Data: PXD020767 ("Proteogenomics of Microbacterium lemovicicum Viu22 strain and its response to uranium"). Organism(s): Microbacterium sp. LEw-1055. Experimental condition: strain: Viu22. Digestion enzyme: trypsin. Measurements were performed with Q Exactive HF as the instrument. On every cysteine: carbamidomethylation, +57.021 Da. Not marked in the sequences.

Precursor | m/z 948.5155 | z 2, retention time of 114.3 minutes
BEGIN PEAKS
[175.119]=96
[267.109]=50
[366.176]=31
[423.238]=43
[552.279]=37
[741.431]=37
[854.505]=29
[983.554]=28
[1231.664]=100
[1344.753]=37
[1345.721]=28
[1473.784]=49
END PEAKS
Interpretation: SVVHELFTEIAPLVADR
Confidence in the match: 0.90
Elemental formula: C86H138N22O26
Intensity explained: 95%
Bonds covered: 7 of 16
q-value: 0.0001
Precursor neutral mass: 1895.016 Da
Order not fixed by the main ion series: S1-H4, F7-T8, A11-D16
Peaks accounted for: 175.119 is y1 | 267.109 is internal HE | 366.176 is internal VHE | 423.238 is b4 | 552.279 is b5 | 741.431 is y7 | 854.505 is y8 | 983.554 is y9 | 1231.664 is y11 | 1344.753 is y12 | 1473.784 is y13